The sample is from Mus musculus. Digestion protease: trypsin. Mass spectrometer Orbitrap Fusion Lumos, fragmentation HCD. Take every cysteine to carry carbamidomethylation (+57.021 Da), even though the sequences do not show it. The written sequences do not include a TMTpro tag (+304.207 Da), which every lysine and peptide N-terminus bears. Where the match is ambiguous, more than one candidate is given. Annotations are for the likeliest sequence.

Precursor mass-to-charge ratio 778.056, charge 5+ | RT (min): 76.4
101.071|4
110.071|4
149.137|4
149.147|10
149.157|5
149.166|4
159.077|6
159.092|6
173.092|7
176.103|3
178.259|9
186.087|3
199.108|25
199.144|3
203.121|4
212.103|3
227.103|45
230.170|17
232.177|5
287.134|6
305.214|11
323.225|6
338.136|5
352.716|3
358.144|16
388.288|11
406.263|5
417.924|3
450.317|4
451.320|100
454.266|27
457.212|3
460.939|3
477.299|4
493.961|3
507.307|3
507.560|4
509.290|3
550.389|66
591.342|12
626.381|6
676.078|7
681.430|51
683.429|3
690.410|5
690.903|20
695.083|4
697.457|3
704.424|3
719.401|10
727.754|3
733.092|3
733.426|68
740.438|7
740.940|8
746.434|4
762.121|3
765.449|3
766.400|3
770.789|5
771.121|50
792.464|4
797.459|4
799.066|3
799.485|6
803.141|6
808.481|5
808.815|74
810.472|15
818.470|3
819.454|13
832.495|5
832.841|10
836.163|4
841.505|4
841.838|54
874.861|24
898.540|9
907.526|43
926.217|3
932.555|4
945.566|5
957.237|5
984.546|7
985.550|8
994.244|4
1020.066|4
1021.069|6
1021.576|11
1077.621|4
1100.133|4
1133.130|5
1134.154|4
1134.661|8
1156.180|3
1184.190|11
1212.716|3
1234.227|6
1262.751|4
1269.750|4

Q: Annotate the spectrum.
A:
451.320	y1 +K
550.389	y2 +V
681.430	y3 +M
810.472	y4 +E
907.526	y5 +P
454.266	y5^2
803.141	y17^3
836.163	y18^3 +V
406.263	b1 +T
477.299	b2 +A
591.342	b3 +N
704.424	b4 +L
819.454	b5 +D
626.381	b6^2 +K
690.903	b7^2 +E
740.438	b8^2 +V
797.459	b9^2 +N
676.078	b10^3 +K
695.083	b11^3 +G
733.426	b12^3 +D
1156.180	b13^2 +I
771.121	b13^3
1212.716	b14^2 +L
808.815	b14^3
841.838	b15^3 +V
874.861	b16^3 +V
898.540	b17^3 +A
792.464	y4-H2O
509.290	y6-H2O^2
159.077	int TG
173.092	int AT
186.087	int AN
199.108	int PE-CO
199.144	int VV
227.103	int PE
287.134	int TGQ
358.144	int PEM
457.212	int PEMV
719.401	int NKGD
101.071	Imm-Q
305.214	whole tag
740.940	b8^2 iso1

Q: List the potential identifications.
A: TANLDKEVNKGDILVVATGQPEMVK
Estimated probability: 99%
Other possibilities: none